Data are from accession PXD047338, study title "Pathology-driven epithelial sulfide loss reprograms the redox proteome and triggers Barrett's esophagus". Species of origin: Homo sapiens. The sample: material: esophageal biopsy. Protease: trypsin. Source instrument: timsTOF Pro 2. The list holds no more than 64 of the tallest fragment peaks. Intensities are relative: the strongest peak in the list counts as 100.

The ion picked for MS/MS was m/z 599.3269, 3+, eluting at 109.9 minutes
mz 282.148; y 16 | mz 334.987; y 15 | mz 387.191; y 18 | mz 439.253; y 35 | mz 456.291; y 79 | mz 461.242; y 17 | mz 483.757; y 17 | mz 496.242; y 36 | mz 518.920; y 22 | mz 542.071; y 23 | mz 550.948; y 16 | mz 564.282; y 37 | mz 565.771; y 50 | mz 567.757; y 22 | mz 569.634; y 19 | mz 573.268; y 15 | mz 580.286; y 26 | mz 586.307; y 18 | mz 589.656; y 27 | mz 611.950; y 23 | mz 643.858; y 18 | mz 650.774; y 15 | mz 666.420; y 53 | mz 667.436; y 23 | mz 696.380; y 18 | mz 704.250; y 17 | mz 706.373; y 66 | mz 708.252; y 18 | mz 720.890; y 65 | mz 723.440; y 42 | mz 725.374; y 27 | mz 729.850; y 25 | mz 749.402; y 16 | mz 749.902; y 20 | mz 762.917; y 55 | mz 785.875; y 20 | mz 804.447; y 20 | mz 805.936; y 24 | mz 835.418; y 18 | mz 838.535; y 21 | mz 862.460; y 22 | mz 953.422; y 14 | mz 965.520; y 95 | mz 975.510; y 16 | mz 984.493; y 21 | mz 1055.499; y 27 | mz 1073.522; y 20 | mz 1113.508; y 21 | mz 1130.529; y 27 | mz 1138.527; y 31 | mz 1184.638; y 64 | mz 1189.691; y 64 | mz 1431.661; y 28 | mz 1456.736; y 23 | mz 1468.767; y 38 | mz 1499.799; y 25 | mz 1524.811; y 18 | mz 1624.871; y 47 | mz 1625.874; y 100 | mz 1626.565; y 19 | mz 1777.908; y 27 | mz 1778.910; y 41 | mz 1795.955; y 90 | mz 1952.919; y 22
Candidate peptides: {"NALGPGLSPELGPLPALR and an aluminium ion in place of three protons (+23.958 Da), position not fixed by the fragments": 0.40}
Measured neutral mass: 1794.959 Da
Fragment matches:
mz 282.148; y 16; id b3-NH3+ | mz 334.987; y 15; id ? | mz 387.191; y 18; id ? | mz 439.253; y 35; id ? | mz 456.291; y 79; id y4+ | mz 461.242; y 17; id ? | mz 483.757; y 17; id ? | mz 496.242; y 36; id ? | mz 518.920; y 22; id ? | mz 542.071; y 23; id ? | mz 550.948; y 16; id ? | mz 564.282; y 37; id ? | mz 565.771; y 50; id ? | mz 567.757; y 22; id ? | mz 569.634; y 19; id ? | mz 573.268; y 15; id ? | mz 580.286; y 26; id ? | mz 586.307; y 18; id ? | mz 589.656; y 27; id ? | mz 611.950; y 23; id ? | mz 643.858; y 18; id y12++ | mz 650.774; y 15; id ? | mz 666.420; y 53; id y6+ | mz 667.436; y 23; id ? | mz 696.380; y 18; id ? | mz 704.250; y 17; id ? | mz 706.373; y 66; id ? | mz 708.252; y 18; id ? | mz 720.890; y 65; id y14++ | mz 723.440; y 42; id y7+ | mz 725.374; y 27; id ? | mz 729.850; y 25; id ? | mz 749.402; y 16; id y15++ | mz 749.902; y 20; id y15++ isotope | mz 762.917; y 55; id ? | mz 785.875; y 20; id ? | mz 804.447; y 20; id ? | mz 805.936; y 24; id y16++ | mz 835.418; y 18; id ? | mz 838.535; y 21; id ? | mz 862.460; y 22; id ? | mz 953.422; y 14; id ? | mz 965.520; y 95; id ? | mz 975.510; y 16; id ? | mz 984.493; y 21; id ? | mz 1055.499; y 27; id b11-H2O+ | mz 1073.522; y 20; id b11+ | mz 1113.508; y 21; id b12-NH3+ | mz 1130.529; y 27; id b12+ | mz 1138.527; y 31; id ? | mz 1184.638; y 64; id ? | mz 1189.691; y 64; id ? | mz 1431.661; y 28; id ? | mz 1456.736; y 23; id ? | mz 1468.767; y 38; id ? | mz 1499.799; y 25; id ? | mz 1524.811; y 18; id ? | mz 1624.871; y 47; id ? | mz 1625.874; y 100; id ? | mz 1626.565; y 19; id ? | mz 1777.908; y 27; id ? | mz 1778.910; y 41; id ? | mz 1795.955; y 90; id precursor+ | mz 1952.919; y 22; id ?